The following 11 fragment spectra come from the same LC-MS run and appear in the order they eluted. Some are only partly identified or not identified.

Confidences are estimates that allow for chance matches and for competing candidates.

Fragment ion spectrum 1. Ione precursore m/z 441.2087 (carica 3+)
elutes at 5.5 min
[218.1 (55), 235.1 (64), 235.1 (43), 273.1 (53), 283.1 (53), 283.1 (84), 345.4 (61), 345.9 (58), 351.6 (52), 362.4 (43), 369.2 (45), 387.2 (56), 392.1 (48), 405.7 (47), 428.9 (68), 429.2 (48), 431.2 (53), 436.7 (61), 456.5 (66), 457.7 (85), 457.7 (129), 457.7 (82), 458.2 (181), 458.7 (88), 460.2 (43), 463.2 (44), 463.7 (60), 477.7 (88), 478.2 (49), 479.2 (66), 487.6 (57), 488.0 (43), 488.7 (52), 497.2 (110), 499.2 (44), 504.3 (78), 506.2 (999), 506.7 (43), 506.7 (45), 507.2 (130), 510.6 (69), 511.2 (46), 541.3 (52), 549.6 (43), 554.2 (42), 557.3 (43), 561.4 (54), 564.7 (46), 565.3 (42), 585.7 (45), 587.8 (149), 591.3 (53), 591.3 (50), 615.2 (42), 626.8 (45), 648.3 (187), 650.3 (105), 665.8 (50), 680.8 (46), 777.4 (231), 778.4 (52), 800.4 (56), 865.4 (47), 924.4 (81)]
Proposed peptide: FYPHEGSK(gg)DK
How sure: fairly confident, 90%
Alternative assignments: FYPHEGSKDK(gg), doubtful, 5%
Annotation under the best match: 283.1 (a2) | 458.2 (y7++) | 497.2 (y8-H2O++) | 504.3 (y3) | 506.2 (y8++) | 587.8 (y9++) | 591.3 (y4) | 648.3 (y5) | 777.4 (y6) | 778.4 (y6 M+1)

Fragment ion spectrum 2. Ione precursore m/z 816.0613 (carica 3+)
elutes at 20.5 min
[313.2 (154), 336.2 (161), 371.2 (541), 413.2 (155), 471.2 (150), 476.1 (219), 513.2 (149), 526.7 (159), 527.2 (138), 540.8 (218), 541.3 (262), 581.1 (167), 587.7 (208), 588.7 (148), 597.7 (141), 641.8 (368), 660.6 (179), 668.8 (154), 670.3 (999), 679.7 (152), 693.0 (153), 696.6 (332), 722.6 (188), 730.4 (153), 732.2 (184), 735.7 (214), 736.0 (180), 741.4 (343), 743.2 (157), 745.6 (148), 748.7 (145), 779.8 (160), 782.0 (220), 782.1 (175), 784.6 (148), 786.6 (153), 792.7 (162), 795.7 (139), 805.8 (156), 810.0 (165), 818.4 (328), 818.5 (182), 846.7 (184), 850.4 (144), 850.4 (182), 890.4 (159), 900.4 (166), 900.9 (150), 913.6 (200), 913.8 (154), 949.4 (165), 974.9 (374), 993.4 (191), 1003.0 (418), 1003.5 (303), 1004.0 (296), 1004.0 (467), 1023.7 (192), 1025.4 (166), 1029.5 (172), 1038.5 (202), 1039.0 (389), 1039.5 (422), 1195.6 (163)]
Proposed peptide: AGIEAGM(ox)TGM(ox)TISGGPK(gg)APEPTAR
How sure: fairly confident, 90%
Annotation: 371.2 (b4) | 641.8 (y12++) | 670.3 (y6) | 741.4 (y7) | 748.7 (y14++) | 850.4 (y16++) | 900.9 (y17++) | 974.9 (y18++) | 1003.0 (y19++) | 1039.0 (y20++)

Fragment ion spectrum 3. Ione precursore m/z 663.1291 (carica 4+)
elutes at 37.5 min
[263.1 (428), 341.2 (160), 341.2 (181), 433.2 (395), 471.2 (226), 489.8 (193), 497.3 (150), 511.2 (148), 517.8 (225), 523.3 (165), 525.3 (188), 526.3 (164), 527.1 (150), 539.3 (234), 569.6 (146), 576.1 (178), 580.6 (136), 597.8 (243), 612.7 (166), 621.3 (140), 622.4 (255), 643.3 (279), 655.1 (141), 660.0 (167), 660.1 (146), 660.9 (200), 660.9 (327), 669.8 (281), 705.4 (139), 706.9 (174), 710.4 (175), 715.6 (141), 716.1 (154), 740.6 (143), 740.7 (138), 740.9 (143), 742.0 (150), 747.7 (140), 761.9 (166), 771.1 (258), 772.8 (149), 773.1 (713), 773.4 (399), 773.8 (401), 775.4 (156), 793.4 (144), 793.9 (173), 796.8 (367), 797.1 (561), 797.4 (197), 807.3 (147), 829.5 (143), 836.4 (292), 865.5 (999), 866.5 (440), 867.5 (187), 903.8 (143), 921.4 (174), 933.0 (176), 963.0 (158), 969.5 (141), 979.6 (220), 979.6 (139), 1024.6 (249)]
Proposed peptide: YVAPQRAKADMVIEVLPSRLAPPK
How sure: confident, 99%
Annotation: 263.1 (b2) | 341.2 (y3) | 433.2 (y8++) | 525.3 (y5) | 660.9 (y12++) | 773.1 (y21+++) | 775.4 (y14++) | 796.8 (y22+++) | 836.4 (b15++) | 865.5 (y8) | 866.5 (y8 M+1)

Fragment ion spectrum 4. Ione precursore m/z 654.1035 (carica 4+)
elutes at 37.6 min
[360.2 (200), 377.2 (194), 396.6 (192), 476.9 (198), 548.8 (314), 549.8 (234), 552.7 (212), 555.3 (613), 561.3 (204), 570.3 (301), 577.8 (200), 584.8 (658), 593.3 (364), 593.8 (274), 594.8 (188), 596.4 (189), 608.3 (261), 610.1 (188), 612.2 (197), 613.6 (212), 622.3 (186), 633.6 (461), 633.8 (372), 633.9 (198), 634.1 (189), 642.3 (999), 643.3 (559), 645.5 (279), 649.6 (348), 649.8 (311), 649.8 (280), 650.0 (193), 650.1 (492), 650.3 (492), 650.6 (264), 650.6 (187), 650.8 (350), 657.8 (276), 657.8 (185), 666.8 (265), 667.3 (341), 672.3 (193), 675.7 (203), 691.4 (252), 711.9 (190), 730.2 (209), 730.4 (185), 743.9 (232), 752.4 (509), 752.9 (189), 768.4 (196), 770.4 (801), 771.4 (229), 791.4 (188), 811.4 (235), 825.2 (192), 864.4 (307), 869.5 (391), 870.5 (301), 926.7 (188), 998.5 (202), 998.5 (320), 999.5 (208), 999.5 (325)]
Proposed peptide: EIKNGRLAMTAM(ox)LGLEVQSHITGK
How sure: tentative, 45%
Alternative assignments: EIKNGRLAMTAM(ox)LGLEVQSHLTGK, tentative, 45%; EIKNGRLAM(ox)TAMLGLEVQSHITGK, doubtful, 10%
Annotation under the best match: 555.3 (y5) | 593.3 (b11++) | 642.3 (y6) | 643.3 (y6 M+1) | 649.6 (precursor-H2O++++) | 667.3 (b12++) | 752.4 (b14++ or y7-H2O) | 770.4 (y7) | 771.4 (y7 M+1) | 811.4 (b7) | 869.5 (y8) | 998.5 (y9) | 999.5 (y9 M+1)

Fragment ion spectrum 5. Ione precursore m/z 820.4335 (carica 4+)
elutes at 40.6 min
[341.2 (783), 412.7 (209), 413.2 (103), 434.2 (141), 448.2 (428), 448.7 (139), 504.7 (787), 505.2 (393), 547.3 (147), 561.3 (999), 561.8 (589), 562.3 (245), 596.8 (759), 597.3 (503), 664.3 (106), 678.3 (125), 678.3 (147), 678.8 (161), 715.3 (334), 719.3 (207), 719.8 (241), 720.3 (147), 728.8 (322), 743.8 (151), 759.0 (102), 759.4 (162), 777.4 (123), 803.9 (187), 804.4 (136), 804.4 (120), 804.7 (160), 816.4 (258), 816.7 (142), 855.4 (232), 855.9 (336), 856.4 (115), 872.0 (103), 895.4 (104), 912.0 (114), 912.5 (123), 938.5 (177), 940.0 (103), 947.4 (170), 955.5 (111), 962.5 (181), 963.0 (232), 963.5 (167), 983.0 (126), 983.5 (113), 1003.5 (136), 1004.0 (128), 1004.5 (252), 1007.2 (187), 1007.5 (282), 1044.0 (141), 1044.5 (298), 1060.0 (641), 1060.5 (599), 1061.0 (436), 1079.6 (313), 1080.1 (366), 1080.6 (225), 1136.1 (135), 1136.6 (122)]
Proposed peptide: DGQTREHALLAYTLGVKQM(ox)IVATNKFDDK
How sure: fairly confident, 90%
Annotation: 412.7 (b7++) | 448.2 (b8++) | 504.7 (b9++) | 561.3 (b10++) | 596.8 (b11++) | 678.3 (b12++) | 728.8 (b13++) | 855.9 (y15++) | 895.4 (b8) | 912.5 (y16++) | 938.5 (y8) | 962.5 (y17++) | 1044.0 (y18++) | 1080.1 (y19++) | 1136.1 (y20++)

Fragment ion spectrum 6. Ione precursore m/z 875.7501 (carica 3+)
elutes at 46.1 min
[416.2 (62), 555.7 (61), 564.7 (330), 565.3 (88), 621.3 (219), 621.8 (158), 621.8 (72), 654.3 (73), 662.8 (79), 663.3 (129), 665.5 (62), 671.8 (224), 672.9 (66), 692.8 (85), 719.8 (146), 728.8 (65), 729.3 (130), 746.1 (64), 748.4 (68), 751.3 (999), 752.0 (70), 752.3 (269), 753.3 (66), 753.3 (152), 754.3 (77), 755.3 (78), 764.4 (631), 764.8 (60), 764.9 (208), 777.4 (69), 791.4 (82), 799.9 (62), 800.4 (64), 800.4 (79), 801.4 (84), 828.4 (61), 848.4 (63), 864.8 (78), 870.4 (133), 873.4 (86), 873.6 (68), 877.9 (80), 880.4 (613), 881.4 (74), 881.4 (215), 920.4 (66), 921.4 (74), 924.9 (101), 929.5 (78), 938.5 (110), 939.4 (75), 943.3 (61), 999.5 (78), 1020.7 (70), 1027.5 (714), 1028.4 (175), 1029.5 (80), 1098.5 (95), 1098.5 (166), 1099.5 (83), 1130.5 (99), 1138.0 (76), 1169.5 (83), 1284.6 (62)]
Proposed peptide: AYHEQLSVAEITNAAFEPASMM(ox)AK
How sure: tentative, 45%
Alternative assignments: AYHEQLSVAEITNAAFEPASM(ox)MAK, tentative, 45%
Annotation under the best match: 564.7 (b10++) | 621.3 (b11++) | 654.3 (y6) | 663.3 (b12-NH3++ or b12-H2O++) | 671.8 (b12++) | 692.8 (y13++) | 719.8 (b13-H2O++) | 729.3 (b13++) | 751.3 (y7) | 764.4 (b14++) | 791.4 (b15-NH3++ or b15-H2O++) | 799.9 (b15++) | 801.4 (a7) | 873.4 (b16++) | 880.4 (y8) | 881.4 (y8 M+1) | 999.5 (b9) | 1027.5 (y9) | 1028.4 (y9 M+1) | 1098.5 (y10) | 1099.5 (y10 M+1) | 1169.5 (y11)

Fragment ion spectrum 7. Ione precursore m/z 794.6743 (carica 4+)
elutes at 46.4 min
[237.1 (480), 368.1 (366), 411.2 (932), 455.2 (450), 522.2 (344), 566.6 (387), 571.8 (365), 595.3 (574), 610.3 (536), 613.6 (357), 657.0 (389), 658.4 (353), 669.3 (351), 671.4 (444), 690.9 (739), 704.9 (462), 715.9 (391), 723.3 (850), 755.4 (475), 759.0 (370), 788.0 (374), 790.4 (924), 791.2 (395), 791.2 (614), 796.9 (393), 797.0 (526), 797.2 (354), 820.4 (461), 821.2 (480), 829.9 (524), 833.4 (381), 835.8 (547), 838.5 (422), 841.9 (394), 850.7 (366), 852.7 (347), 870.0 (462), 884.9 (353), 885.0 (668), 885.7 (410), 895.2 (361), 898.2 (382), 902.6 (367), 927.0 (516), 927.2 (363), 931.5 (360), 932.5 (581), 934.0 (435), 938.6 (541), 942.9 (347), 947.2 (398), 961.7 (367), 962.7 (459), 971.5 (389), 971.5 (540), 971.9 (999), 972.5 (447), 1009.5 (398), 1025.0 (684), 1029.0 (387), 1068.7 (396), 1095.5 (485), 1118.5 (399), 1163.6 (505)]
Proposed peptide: TYSSYKRLQSVAGGVGLTVLSTSKGLMTDR
How sure: fairly confident, 90%
Annotation: 237.1 (a2) | 522.2 (y4) | 820.4 (y7) | 932.5 (y19++) | 1025.0 (y21++) | 1095.5 (y10)

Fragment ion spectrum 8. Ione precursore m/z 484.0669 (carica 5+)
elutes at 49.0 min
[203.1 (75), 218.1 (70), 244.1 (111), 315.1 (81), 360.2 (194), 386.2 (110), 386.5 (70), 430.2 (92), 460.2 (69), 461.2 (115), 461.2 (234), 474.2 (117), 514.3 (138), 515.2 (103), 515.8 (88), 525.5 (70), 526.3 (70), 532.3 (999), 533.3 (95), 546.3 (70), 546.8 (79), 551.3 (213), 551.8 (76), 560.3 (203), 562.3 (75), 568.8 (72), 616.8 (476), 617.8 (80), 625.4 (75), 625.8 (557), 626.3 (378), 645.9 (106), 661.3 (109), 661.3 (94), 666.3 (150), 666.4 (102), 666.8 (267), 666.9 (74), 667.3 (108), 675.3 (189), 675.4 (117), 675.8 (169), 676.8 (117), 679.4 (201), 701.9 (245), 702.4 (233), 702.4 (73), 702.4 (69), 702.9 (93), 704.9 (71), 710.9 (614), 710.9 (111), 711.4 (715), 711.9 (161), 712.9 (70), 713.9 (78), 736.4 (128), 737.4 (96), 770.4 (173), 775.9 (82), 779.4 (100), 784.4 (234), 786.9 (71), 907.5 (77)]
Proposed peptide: EAEIKHARLAMVAFLGFATAAAK
How sure: confident, 99%
Annotation: 218.1 (y2) | 360.2 (y4) | 461.2 (y5) | 514.3 (y6-H2O) | 532.3 (y6) | 533.3 (y6 M+1) | 560.3 (b10++) | 616.8 (b11-H2O++) | 625.8 (b11++) | 661.3 (y7-H2O) | 666.3 (b12-H2O++) | 675.3 (b12++) | 679.4 (y7) | 701.9 (b13-H2O++) | 711.4 (b13++) | 736.4 (y8) | 779.4 (b7) | 784.4 (b14++) | 907.5 (a8)

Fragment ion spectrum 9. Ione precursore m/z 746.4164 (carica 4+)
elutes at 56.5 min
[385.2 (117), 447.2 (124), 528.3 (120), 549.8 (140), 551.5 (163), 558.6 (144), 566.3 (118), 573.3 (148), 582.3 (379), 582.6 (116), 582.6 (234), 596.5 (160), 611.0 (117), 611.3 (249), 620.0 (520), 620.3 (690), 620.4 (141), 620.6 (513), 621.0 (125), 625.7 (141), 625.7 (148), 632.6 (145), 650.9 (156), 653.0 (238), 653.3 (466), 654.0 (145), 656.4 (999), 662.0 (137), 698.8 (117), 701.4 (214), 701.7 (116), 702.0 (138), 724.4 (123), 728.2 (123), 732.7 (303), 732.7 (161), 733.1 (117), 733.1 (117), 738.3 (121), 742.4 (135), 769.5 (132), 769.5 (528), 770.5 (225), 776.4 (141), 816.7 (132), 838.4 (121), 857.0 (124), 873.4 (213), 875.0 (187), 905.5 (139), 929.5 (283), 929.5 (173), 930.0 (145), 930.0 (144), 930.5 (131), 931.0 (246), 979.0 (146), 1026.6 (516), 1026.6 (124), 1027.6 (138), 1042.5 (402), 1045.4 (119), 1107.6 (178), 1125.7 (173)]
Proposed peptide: MRVSEVFHARLSM(ox)LAIVGSILPELLGK
How sure: leaning, 65%
Alternative assignments: M(ox)RVSEVFHARLSMLAIVGSILPELLGK, doubtful, 20%
Annotation under the best match: 582.3 (b15+++) | 620.0 (y12++ or b16+++) | 653.3 (b17+++) | 656.4 (y6) | 769.5 (y7) | 770.5 (y7 M+1) | 929.5 (b16++) | 979.0 (b17++) | 1026.6 (y10) | 1107.6 (b20++ or y11-H2O) | 1125.7 (y11)

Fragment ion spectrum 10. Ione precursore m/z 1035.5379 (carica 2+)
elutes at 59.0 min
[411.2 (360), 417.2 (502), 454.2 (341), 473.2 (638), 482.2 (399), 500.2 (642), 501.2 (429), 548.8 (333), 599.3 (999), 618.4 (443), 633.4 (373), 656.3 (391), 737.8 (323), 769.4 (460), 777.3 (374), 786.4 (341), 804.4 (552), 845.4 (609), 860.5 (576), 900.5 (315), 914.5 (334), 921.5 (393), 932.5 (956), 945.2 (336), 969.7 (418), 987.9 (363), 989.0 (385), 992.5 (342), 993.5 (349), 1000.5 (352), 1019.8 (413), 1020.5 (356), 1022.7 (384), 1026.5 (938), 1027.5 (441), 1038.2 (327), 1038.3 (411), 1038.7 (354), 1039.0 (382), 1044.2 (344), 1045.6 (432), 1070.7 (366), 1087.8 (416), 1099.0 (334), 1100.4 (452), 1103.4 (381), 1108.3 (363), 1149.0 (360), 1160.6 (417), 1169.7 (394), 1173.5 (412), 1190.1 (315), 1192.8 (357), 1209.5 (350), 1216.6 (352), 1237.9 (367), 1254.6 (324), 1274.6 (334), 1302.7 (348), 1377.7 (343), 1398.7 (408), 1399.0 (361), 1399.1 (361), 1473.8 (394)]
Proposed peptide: AEDALVGLQQLSEDLAELR
How sure: confident, 99%
Annotation: 417.2 (y3) | 482.2 (b5-H2O) | 500.2 (b5) | 599.3 (b6) | 656.3 (b7) | 769.4 (b8) | 845.4 (y7) | 932.5 (y8) | 1026.5 (precursor-H2O++) | 1045.6 (y9) | 1173.5 (y10)

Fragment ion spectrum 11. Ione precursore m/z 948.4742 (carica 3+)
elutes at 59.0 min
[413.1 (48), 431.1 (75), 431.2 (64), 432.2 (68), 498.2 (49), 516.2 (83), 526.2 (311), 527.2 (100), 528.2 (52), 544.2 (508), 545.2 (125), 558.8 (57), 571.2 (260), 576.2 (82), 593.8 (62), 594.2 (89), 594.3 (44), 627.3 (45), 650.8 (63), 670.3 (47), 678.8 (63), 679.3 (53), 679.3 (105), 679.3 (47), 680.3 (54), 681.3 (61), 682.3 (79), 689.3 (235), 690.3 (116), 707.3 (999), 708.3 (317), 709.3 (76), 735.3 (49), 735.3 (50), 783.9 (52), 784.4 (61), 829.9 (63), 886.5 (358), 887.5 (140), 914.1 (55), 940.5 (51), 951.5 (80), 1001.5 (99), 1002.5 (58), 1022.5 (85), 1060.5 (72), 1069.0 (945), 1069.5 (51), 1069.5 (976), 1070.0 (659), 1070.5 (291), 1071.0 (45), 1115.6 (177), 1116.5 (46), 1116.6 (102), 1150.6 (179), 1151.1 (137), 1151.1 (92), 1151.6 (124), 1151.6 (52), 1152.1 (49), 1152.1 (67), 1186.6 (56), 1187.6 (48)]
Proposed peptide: DLDSLYPGGPFDPLGLANDPDTLAELK
How sure: fairly confident, 90%
Annotation: 413.1 (b4-H2O) | 431.1 (b4) | 516.2 (a5) | 526.2 (b5-H2O) | 527.2 (b5-H2O M+1) | 544.2 (b5) | 545.2 (b5 M+1) | 593.8 (y11++) | 689.3 (b6-H2O) | 690.3 (b6-H2O M+1) | 707.3 (b6) | 708.3 (b6 M+1) | 783.9 (y15++) | 886.5 (y8) | 887.5 (y8 M+1) | 1001.5 (y9) | 1002.5 (y9 M+1) | 1069.5 (y21++) | 1115.6 (y10) | 1116.5 (y10 M+1) | 1150.6 (y22++) | 1186.6 (y11) | 1187.6 (y11 M+1)

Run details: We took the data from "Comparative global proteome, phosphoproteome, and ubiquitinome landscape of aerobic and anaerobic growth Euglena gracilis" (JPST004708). Sample source (organism): Euglena gracilis. The sample: strain: NIES-48; material: cells; treatment: aerobic; medium: nitrogen-free modified Cramer-Myers medium pH 3.5; extract: K-epsilon-GG ubiquitin remnant peptide enrichment; method: timsTOF HT, 60 min gradient, DDA. Protein cleavage by trypsin. Fragments were measured at unit resolution, so match them within 0.5 m/z.